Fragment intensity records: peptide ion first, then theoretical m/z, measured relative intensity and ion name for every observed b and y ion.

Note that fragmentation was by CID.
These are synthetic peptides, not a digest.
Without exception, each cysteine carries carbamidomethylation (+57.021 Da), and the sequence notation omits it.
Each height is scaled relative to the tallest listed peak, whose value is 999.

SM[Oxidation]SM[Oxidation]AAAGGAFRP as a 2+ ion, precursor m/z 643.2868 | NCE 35
m_z = 235.075; intensity = 25; annotation = b2
m_z = 272.172; intensity = 63; annotation = y2
m_z = 322.107; intensity = 10; annotation = b3
m_z = 373.701; intensity = 1; annotation = y8^2
m_z = 419.240; intensity = 70; annotation = y3
m_z = 469.142; intensity = 28; annotation = b4
m_z = 490.277; intensity = 31; annotation = y4
m_z = 526.253; intensity = 21; annotation = y11^2
m_z = 540.179; intensity = 39; annotation = b5
m_z = 547.299; intensity = 60; annotation = y5
m_z = 585.755; intensity = 999; annotation = b12^2
m_z = 599.771; intensity = 5; annotation = y12^2
m_z = 604.320; intensity = 212; annotation = y6
m_z = 611.216; intensity = 168; annotation = b6
m_z = 675.357; intensity = 158; annotation = y7
m_z = 682.253; intensity = 66; annotation = b7
m_z = 739.275; intensity = 21; annotation = b8
m_z = 746.394; intensity = 95; annotation = y8
m_z = 796.296; intensity = 14; annotation = b9
m_z = 817.432; intensity = 71; annotation = y9
m_z = 867.333; intensity = 46; annotation = b10
m_z = 964.467; intensity = 19; annotation = y10
m_z = 1014.402; intensity = 78; annotation = b11
m_z = 1051.499; intensity = 136; annotation = y11
m_z = 1170.503; intensity = 33; annotation = b12

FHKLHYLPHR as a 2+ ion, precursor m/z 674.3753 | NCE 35
m_z = 285.135; intensity = 570; annotation = b2
m_z = 312.178; intensity = 19; annotation = y2
m_z = 332.190; intensity = 2; annotation = b5^2
m_z = 343.193; intensity = 2; annotation = y5^2
m_z = 409.231; intensity = 592; annotation = y3
m_z = 411.722; intensity = 55; annotation = y6^2
m_z = 413.230; intensity = 155; annotation = b3
m_z = 468.264; intensity = 18; annotation = y7^2
m_z = 470.264; intensity = 2; annotation = b7^2
m_z = 522.315; intensity = 315; annotation = y4
m_z = 526.314; intensity = 425; annotation = b4
m_z = 532.312; intensity = 501; annotation = y8^2
m_z = 587.319; intensity = 9; annotation = b9^2
m_z = 600.841; intensity = 260; annotation = y9^2
m_z = 663.373; intensity = 215; annotation = b5
m_z = 685.378; intensity = 486; annotation = y5
m_z = 822.437; intensity = 999; annotation = y6
m_z = 826.436; intensity = 210; annotation = b6
m_z = 935.521; intensity = 821; annotation = y7
m_z = 939.520; intensity = 596; annotation = b7
m_z = 1036.573; intensity = 14; annotation = b8
m_z = 1063.616; intensity = 583; annotation = y8
m_z = 1173.632; intensity = 159; annotation = b9
m_z = 1200.675; intensity = 4; annotation = y9

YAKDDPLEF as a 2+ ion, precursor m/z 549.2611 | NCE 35
m_z = 166.086; intensity = 104; annotation = y1
m_z = 235.108; intensity = 46; annotation = b2
m_z = 295.129; intensity = 71; annotation = y2
m_z = 297.132; intensity = 1; annotation = b5^2
m_z = 345.658; intensity = 10; annotation = b6^2
m_z = 363.203; intensity = 22; annotation = b3
m_z = 402.200; intensity = 88; annotation = b7^2
m_z = 408.213; intensity = 6; annotation = y3
m_z = 432.211; intensity = 1; annotation = y7^2
m_z = 466.722; intensity = 999; annotation = b8^2
m_z = 478.230; intensity = 21; annotation = b4
m_z = 505.266; intensity = 101; annotation = y4
m_z = 593.257; intensity = 116; annotation = b5
m_z = 620.293; intensity = 15; annotation = y5
m_z = 690.309; intensity = 24; annotation = b6
m_z = 735.320; intensity = 10; annotation = y6
m_z = 803.393; intensity = 362; annotation = b7
m_z = 863.415; intensity = 113; annotation = y7
m_z = 932.436; intensity = 495; annotation = b8
m_z = 934.452; intensity = 20; annotation = y8

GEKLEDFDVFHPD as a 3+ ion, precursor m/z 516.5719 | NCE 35
m_z = 158.087; intensity = 7; annotation = b3^2
m_z = 187.071; intensity = 68; annotation = b2
m_z = 231.098; intensity = 270; annotation = y2
m_z = 258.116; intensity = 24; annotation = y4^2
m_z = 279.150; intensity = 16; annotation = b5^2
m_z = 307.650; intensity = 201; annotation = y5^2
m_z = 315.166; intensity = 40; annotation = b3
m_z = 336.664; intensity = 98; annotation = b6^2
m_z = 365.164; intensity = 270; annotation = y6^2
m_z = 368.156; intensity = 191; annotation = y3
m_z = 410.198; intensity = 430; annotation = b7^2
m_z = 428.250; intensity = 124; annotation = b4
m_z = 438.698; intensity = 520; annotation = y7^2
m_z = 467.711; intensity = 999; annotation = b8^2
m_z = 496.211; intensity = 334; annotation = y8^2
m_z = 557.293; intensity = 126; annotation = b5
m_z = 560.733; intensity = 11; annotation = y9^2
m_z = 590.780; intensity = 117; annotation = b10^2
m_z = 614.293; intensity = 455; annotation = y5
m_z = 617.275; intensity = 64; annotation = y10^2
m_z = 659.309; intensity = 274; annotation = b11^2
m_z = 672.320; intensity = 221; annotation = b6
m_z = 681.322; intensity = 230; annotation = y11^2
m_z = 729.320; intensity = 420; annotation = y6
m_z = 819.388; intensity = 208; annotation = b7
m_z = 876.389; intensity = 50; annotation = y7
m_z = 934.415; intensity = 240; annotation = b8
m_z = 991.416; intensity = 15; annotation = y8
m_z = 1033.484; intensity = 4; annotation = b9

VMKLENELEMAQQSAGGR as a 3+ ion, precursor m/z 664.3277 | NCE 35
m_z = 224.119; intensity = 18; annotation = y5^2
m_z = 231.116; intensity = 30; annotation = b2
m_z = 232.140; intensity = 66; annotation = y2
m_z = 288.148; intensity = 92; annotation = y6^2
m_z = 289.162; intensity = 373; annotation = y3
m_z = 301.173; intensity = 21; annotation = b5^2
m_z = 352.178; intensity = 70; annotation = y7^2
m_z = 358.194; intensity = 60; annotation = b6^2
m_z = 359.211; intensity = 96; annotation = b3
m_z = 360.199; intensity = 451; annotation = y4
m_z = 387.696; intensity = 88; annotation = y8^2
m_z = 422.715; intensity = 33; annotation = b7^2
m_z = 447.231; intensity = 901; annotation = y5
m_z = 453.217; intensity = 240; annotation = y9^2
m_z = 472.295; intensity = 50; annotation = b4
m_z = 479.257; intensity = 70; annotation = b8^2
m_z = 517.738; intensity = 155; annotation = y10^2
m_z = 543.779; intensity = 191; annotation = b9^2
m_z = 574.280; intensity = 76; annotation = y11^2
m_z = 575.290; intensity = 688; annotation = y6
m_z = 601.338; intensity = 226; annotation = b5
m_z = 609.299; intensity = 366; annotation = b10^2
m_z = 638.801; intensity = 120; annotation = y12^2
m_z = 644.817; intensity = 497; annotation = b11^2
m_z = 695.823; intensity = 79; annotation = y13^2
m_z = 703.348; intensity = 754; annotation = y7
m_z = 708.847; intensity = 663; annotation = b12^2
m_z = 715.381; intensity = 83; annotation = b6
m_z = 760.344; intensity = 80; annotation = y14^2
m_z = 772.876; intensity = 999; annotation = b13^2
m_z = 774.385; intensity = 490; annotation = y8
m_z = 816.392; intensity = 407; annotation = b14^2
m_z = 816.886; intensity = 407; annotation = y15^2
m_z = 844.423; intensity = 168; annotation = b7
m_z = 851.911; intensity = 282; annotation = b15^2
m_z = 880.421; intensity = 220; annotation = b16^2
m_z = 880.933; intensity = 233; annotation = y16^2
m_z = 905.426; intensity = 189; annotation = y9
m_z = 908.932; intensity = 236; annotation = b17^2
m_z = 946.454; intensity = 64; annotation = y17^2
m_z = 957.507; intensity = 160; annotation = b8
m_z = 1034.468; intensity = 89; annotation = y10
m_z = 1086.550; intensity = 197; annotation = b9
m_z = 1147.552; intensity = 36; annotation = y11
m_z = 1217.590; intensity = 112; annotation = b10
m_z = 1288.628; intensity = 126; annotation = b11
m_z = 1416.686; intensity = 27; annotation = b12

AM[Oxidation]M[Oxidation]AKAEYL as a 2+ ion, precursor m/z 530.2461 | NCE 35
m_z = 219.080; intensity = 46; annotation = b2
m_z = 295.165; intensity = 351; annotation = y2
m_z = 318.646; intensity = 4; annotation = b6^2
m_z = 366.115; intensity = 38; annotation = b3
m_z = 383.167; intensity = 54; annotation = b7^2
m_z = 421.210; intensity = 15; annotation = y7^2
m_z = 424.208; intensity = 19; annotation = y3
m_z = 437.152; intensity = 90; annotation = b4
m_z = 464.699; intensity = 999; annotation = b8^2
m_z = 494.728; intensity = 74; annotation = y8^2
m_z = 495.245; intensity = 41; annotation = y4
m_z = 565.247; intensity = 52; annotation = b5
m_z = 623.340; intensity = 57; annotation = y5
m_z = 636.284; intensity = 44; annotation = b6
m_z = 694.377; intensity = 81; annotation = y6
m_z = 765.327; intensity = 479; annotation = b7
m_z = 841.412; intensity = 226; annotation = y7
m_z = 928.390; intensity = 247; annotation = b8
m_z = 988.448; intensity = 1; annotation = y8